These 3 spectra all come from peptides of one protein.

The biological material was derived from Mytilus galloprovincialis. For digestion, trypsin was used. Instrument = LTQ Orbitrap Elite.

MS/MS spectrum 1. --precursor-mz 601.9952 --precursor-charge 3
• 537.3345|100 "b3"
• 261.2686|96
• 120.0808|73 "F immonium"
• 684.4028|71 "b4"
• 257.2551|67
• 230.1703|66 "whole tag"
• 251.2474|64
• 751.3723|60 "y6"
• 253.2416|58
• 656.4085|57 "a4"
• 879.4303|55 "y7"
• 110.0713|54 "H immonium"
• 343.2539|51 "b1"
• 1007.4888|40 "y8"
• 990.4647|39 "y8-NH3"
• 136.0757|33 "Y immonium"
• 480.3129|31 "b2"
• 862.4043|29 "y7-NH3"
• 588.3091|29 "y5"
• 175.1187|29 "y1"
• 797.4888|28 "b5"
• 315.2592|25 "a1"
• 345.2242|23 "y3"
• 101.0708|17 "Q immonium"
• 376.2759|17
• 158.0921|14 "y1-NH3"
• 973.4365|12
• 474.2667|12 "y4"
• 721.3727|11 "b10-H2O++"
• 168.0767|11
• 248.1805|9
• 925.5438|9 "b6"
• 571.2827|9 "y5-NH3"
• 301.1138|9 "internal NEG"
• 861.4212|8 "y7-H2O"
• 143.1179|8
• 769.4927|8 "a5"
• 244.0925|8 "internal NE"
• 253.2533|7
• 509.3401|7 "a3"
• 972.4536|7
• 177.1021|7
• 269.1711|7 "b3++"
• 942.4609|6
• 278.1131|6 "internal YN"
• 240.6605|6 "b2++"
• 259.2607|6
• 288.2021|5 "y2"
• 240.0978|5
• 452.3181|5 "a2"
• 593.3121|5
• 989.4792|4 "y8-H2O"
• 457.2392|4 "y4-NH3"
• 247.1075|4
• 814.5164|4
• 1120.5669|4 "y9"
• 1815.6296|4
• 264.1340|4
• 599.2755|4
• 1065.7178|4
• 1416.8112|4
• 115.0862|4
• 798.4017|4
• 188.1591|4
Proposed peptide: (tmt)-LHGFLQQYNEGIR
Posterior probability: 99%

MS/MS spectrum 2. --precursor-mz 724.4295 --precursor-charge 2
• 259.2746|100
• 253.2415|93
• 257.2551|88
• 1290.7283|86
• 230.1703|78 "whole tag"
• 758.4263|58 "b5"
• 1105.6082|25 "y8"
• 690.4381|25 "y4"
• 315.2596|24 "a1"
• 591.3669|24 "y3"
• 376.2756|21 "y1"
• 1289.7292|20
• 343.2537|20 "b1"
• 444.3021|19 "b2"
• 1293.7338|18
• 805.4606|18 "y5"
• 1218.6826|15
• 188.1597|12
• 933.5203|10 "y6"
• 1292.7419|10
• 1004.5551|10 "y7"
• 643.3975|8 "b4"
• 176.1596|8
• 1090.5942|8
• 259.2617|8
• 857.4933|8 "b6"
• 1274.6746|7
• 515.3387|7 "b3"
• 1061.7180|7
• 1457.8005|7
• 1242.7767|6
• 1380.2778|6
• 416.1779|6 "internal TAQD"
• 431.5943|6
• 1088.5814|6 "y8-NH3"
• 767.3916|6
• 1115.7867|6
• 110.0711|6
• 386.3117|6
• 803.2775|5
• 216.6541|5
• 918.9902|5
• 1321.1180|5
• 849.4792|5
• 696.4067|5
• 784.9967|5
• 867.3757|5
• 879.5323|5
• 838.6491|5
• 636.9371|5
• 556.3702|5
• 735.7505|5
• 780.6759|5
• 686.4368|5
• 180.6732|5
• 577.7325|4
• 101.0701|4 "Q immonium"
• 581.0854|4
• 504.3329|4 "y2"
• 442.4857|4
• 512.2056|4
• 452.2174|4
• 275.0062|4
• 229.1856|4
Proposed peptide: (tmt)-ITAQDVSQK(tmt)
Posterior probability: 99%

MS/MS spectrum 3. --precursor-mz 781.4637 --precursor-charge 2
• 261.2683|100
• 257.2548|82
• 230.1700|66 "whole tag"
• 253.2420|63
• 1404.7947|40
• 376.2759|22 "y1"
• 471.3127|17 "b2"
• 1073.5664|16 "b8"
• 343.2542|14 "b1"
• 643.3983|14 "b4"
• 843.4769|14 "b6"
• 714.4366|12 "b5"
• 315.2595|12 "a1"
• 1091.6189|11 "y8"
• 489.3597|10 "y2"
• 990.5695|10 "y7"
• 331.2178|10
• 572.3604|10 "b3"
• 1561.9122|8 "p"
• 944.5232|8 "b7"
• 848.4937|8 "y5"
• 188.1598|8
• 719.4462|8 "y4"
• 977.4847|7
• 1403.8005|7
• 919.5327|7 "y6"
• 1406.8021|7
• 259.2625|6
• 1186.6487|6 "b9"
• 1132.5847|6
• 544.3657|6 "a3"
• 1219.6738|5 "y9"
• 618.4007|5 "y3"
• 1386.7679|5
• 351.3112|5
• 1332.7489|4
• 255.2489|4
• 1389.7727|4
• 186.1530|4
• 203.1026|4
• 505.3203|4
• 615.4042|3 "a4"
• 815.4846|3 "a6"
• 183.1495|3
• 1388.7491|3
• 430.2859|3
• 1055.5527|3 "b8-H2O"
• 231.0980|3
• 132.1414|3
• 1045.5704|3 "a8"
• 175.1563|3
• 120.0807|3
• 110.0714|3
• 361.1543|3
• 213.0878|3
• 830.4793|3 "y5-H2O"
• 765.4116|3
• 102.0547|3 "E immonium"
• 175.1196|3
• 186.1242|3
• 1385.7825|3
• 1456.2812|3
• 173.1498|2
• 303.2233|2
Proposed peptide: (tmt)-LQTAAETEIK(tmt)
Posterior probability: 99%

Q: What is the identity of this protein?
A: Dynein heavy chain, axonemal (MGAL_10B002493, A0A8B6FN07).